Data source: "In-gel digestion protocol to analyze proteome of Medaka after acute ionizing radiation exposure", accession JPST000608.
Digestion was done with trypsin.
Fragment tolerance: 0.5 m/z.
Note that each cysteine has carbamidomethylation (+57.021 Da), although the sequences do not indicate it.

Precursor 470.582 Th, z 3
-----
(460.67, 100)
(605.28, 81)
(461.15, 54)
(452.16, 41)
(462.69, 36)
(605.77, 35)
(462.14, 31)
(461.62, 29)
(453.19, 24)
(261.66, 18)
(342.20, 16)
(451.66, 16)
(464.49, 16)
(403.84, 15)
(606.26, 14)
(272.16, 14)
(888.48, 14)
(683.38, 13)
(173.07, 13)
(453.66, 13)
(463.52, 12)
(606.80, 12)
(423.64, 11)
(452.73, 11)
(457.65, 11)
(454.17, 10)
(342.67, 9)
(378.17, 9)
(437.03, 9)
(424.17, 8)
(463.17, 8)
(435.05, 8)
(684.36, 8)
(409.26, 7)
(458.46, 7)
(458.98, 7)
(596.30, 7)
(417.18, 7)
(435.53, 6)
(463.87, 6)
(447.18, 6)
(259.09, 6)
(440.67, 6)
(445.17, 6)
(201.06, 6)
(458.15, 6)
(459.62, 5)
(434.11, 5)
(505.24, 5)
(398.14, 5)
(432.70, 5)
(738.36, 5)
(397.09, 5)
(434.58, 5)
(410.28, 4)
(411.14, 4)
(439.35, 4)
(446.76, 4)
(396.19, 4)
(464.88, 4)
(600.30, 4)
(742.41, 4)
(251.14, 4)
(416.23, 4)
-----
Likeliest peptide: TVTVKEDDIHPR, 90%
Calculated mass: 1408.7310 Da
Observed mass: 1408.724 Da
Explained peaks: 272.16: y2, 409.26: y3, 261.66: y4^2, 605.28: y10^2, 437.03: y11^3, 201.06: b2, 888.48: b8, 378.17: b7-H2O^2, 173.07: a2